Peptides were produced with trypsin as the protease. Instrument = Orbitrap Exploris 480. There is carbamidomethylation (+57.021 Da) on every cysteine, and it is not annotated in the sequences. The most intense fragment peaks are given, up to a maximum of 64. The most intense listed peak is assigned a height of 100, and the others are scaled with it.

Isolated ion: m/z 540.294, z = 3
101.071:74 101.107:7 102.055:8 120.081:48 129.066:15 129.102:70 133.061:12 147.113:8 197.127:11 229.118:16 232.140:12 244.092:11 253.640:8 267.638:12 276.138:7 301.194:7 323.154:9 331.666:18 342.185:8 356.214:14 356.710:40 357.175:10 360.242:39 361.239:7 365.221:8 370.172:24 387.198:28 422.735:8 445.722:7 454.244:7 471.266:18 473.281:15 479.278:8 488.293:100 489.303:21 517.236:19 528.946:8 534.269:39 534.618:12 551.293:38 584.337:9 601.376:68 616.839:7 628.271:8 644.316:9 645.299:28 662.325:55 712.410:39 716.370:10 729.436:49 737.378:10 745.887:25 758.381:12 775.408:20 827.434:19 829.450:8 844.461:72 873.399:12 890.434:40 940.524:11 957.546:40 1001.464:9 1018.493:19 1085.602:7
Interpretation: KGSNFQLDQLQGRK, 0.99
Chemical formula: C69H115N23O22 | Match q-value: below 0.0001 | Precursor neutral mass: 1617.860 Da | Order taken from the database: G2-N4, Q11-R13
Identified fragments:
m/z 101.07: imm Q
m/z 101.11: a1
m/z 120.08: imm F
m/z 129.10: y1-18
m/z 147.11: y1
m/z 229.12: int(LD)
m/z 244.09: int(DQ)
m/z 267.64: b5^2+
m/z 301.19: y5^2+
m/z 323.15: b6-17^2+
m/z 331.67: b6^2+
m/z 356.71: y6-17^2+
m/z 357.18: int(QLD)
m/z 365.22: y6^2+
m/z 370.17: b4-17
m/z 387.20: b4
m/z 422.74: y7^2+
m/z 445.72: b8^2+
m/z 471.27: y4-17
m/z 479.28: y8^2+
m/z 488.29: y4
m/z 517.24: b5-17
m/z 534.27: b5
m/z 534.62: prec-17^3+
m/z 601.38: y5
m/z 616.84: y10^2+
m/z 644.32: b6-18
m/z 645.30: b6-17
m/z 662.33: b6
m/z 712.41: y6-17
m/z 729.44: y6
m/z 737.38: y13-17^2+
m/z 745.89: y13^2+
m/z 758.38: b7-17
m/z 775.41: b7
m/z 827.43: y7-17
m/z 844.46: y7
m/z 890.43: b8
m/z 940.52: y8-17
m/z 957.55: y8
m/z 1001.46: b9-17
m/z 1018.49: b9
m/z 1085.60: y9